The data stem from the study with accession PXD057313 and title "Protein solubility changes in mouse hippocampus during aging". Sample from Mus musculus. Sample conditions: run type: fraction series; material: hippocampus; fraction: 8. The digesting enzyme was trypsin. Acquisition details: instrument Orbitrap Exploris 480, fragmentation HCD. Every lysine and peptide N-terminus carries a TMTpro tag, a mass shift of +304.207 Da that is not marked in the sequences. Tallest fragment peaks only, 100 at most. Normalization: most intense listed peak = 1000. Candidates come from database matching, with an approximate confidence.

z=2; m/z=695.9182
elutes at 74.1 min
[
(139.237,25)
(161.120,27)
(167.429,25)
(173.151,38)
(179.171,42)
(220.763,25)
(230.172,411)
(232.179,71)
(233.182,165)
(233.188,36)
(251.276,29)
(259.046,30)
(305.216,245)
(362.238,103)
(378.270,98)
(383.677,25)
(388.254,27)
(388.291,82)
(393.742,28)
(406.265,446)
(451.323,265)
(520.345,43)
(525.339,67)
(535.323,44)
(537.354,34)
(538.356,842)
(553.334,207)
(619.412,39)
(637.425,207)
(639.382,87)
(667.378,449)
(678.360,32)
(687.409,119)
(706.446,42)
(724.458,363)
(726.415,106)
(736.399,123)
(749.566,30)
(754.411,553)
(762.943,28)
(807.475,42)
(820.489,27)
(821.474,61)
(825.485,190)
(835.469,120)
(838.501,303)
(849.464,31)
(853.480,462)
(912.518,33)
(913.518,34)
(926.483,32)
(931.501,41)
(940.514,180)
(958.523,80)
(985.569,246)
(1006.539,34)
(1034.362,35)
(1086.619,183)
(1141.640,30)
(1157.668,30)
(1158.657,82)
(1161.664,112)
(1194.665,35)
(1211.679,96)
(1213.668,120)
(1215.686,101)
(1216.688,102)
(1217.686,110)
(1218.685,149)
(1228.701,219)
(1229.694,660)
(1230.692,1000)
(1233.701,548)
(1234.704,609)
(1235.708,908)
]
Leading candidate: TFNSVSK (very strong, 99%)
Modifications: only the fixed ones
Theoretical neutral mass: 1389.8113 Da
Error: +7.6 ppm
Matched intensity: 47%
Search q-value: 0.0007
Observed mass: 1389.822 Da
Assigned peaks: 305.216 (intact tag); 378.270 (a1); 406.265 (b1); 451.323 (y1); 520.345 (y2-H2O); 525.339 (a2); 535.323 (b2-H2O); 538.356 (y2); 553.334 (b2); 619.412 (y3-H2O); 637.425 (y3); 639.382 (a3); 667.378 (b3); 687.409 (precursor-NH3(2+)); 706.446 (y4-H2O); 724.458 (y4); 726.415 (a4); 736.399 (b4-H2O); 754.411 (b4); 820.489 (y5-H2O); 821.474 (y5-NH3); 825.485 (a5); 835.469 (b5-H2O); 838.501 (y5); 853.480 (b5); 912.518 (a6); 913.518 (a6 iso1); 940.514 (b6); 985.569 (y6)